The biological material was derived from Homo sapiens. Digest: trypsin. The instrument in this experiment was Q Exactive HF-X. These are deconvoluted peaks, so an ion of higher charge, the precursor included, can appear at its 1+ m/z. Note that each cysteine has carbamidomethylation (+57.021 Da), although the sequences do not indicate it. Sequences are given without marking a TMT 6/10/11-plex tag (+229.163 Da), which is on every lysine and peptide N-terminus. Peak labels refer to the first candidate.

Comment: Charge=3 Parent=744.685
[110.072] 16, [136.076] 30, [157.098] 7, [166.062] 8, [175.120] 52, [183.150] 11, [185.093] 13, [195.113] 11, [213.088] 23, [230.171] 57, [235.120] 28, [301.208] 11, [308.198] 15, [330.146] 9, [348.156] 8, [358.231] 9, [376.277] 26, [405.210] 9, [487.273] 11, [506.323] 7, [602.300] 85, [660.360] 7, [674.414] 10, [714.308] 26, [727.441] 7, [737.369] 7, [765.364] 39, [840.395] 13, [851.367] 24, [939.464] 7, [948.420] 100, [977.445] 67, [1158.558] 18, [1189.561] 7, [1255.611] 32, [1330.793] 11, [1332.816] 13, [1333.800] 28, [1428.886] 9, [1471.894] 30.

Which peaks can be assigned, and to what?
175.120 [y1]; 714.308 [y6]; 851.367 [y7]; 948.420 [y8]; 1158.558 [y10]; 1255.611 [y11]; 358.231 [b2]; 487.273 [b3]; 602.300 [b4]; 765.364 [b5]; 977.445 [b7]; 737.369 [a5]; 185.093 [int. PD-CO]; 195.113 [int. PP]; 213.088 [int. PD]; 235.120 [int. PH]; 308.198 [int. PPI]; 110.072 [immonium H]; 136.076 [immonium Y]; 230.171 [whole tag]

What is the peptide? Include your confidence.
GAEDYPDPPIPHSYSSDR
Confidence: 99%

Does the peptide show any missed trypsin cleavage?
No, none.

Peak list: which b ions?
b2, b3, b4, b5 and b7.

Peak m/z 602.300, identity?
m/z 602.300 is assigned as b4, that is, the first 4 residues (GAED), charge 1+.